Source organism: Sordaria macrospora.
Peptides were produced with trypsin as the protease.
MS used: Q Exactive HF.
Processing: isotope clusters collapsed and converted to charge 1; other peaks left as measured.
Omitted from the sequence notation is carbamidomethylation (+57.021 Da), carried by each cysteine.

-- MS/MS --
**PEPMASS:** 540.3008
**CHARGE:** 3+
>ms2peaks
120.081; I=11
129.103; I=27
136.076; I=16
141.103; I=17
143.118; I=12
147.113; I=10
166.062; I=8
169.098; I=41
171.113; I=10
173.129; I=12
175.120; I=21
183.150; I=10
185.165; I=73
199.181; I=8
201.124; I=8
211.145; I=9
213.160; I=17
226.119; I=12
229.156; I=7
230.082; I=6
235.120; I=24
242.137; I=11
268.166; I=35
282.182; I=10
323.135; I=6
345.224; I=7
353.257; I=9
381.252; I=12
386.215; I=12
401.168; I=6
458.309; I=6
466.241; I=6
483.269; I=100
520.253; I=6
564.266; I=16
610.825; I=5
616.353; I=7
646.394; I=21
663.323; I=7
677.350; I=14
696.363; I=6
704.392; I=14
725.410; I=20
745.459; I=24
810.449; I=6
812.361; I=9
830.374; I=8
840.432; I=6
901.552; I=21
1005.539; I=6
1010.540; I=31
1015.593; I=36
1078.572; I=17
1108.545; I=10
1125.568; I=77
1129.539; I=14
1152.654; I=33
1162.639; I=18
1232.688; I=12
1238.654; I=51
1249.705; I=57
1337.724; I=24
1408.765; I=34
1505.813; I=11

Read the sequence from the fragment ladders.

The precursor is at m/z 540.3008, its charge is 3+, and its neutral mass is 1617.881 Da.

Series: y; read from: C-terminus; start: water plus a proton (19.018):
y1 175.120: +156.102 = R
y3 386.215: +211.095 = tentatively N + P, order unknown
y4 483.269: +97.054 = P
y6 725.410: +242.141 = tentatively E + L/I, or K + N, order unknown
y7 840.432: +115.022 = D
y9 1010.540: +170.108 = tentatively A + V, or G + L/I, order unknown
y10 1125.568: +115.028 = perhaps D
y11 1238.654: +113.086 = L/I
y12 1337.724: +99.070 = V
y13 1408.765: +71.041 = A
y14 1505.813: +97.048 = P
Delta mass, final y ion to intact peptide (MH+): 113.07 = L/I

b-ion ladder, read starting at the N-terminus, from a single proton (1.007):
b2 211.145: +210.138 = tentatively L/I + P, order unknown
b3 282.182: +71.037 = A
b4 381.252: +99.070 = V

So far the sequence reads LPAVL<115.028><170.108>D<242.141>P<211.095>R, with masses in place of the unread parts. I and L are not distinguished.

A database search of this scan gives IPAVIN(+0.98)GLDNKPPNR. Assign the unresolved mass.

115.028: N(+0.98), 115.027 by calculation
170.108: GL, 170.106 by calculation
242.141: NK, 242.138 by calculation
211.095: PN, 211.096 by calculation
Whole peptide: calculated 1617.884 Da, measured 1617.881.

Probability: 99%
Peak labels: 175.12 [y1] | 183.15 [a2] | 211.15 [b2] | 242.14 [y4^2] | 268.17 [internal PAV] | 282.18 [b3] | 353.26 [a4] | 381.25 [b4] | 386.22 [y3] | 401.17 [internal N(+0.98)GLD] | 466.24 [y4-NH3] | 483.27 [y4] | 610.83 [y11-H2O^2] | 696.36 [y13-NH3^2] | 725.41 [y6] | 840.43 [y7] | 1010.54 [y9] | 1108.55 [y10-NH3] | 1125.57 [y10] | 1238.65 [y11] | 1337.72 [y12] | 1408.77 [y13] | 1505.81 [y14]